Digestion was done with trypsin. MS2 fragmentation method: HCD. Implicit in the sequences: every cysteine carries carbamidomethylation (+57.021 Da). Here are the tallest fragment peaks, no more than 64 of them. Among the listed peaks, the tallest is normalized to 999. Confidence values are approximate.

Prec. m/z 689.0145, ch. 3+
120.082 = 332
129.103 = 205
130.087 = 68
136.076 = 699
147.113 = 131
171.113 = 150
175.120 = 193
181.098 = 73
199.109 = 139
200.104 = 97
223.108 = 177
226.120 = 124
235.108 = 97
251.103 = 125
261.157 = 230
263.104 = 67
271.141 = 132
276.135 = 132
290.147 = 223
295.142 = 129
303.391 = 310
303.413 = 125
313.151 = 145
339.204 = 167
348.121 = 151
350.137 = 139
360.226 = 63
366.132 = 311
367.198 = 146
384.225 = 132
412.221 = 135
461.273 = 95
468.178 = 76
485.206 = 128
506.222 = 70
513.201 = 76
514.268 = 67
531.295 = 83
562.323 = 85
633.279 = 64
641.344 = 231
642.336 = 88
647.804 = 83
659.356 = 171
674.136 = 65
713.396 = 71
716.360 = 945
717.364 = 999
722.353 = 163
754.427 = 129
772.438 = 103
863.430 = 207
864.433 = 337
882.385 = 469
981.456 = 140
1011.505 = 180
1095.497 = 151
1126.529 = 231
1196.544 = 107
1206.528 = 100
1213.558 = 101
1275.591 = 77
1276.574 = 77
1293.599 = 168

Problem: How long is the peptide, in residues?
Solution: A total of 19 residues.

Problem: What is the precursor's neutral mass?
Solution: 2064.022 Da, calculated as (m/z − 1.00728) × 3.

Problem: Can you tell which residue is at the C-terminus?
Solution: Lysine, K.

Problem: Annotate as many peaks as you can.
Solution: 147.113 = y_1 | 261.157 = y_2 | 360.226 = y_3 | 461.273 = y_4 | 562.323 = y_5 | 722.353 = y_6 | 882.385 = y_7 | 981.456 = y_8 | 1095.497 = y_9 | 1196.544 = y_10 | 1293.599 = y_11 | 200.104 = b_2 | 271.141 = b_3 | 384.225 = b_4 | 531.295 = b_5 | 659.356 = b_7 | 772.438 = b_8 | 129.103 = y_1-H2O | 130.087 = y_1-NH3 | 1275.591 = y_11-H2O | 1276.574 = y_11-NH3 | 367.198 = b_4-NH3 | 514.268 = b_5-NH3 | 641.344 = b_7-H2O | 754.427 = b_8-H2O | 276.135 = int(FAG) | 295.142 = int(PTN-H2O) | 313.151 = int(PTN) | 339.204 = int(AGLP) | 412.221 = int(PTNV) | 120.082 = immonium F

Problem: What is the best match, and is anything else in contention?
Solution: QAAIFAGLPTNVCCTTVNK (confidence 99%)
Looks chimeric with: YSDFFPITDDR (2+, m/z 688.32): 175.120 = y_1 | 251.103 = b_2 | 290.147 = y_2 | 366.132 = b_3 | 506.222 = y_4 | 513.201 = b_4 | 716.360 = y_6 | 863.430 = y_7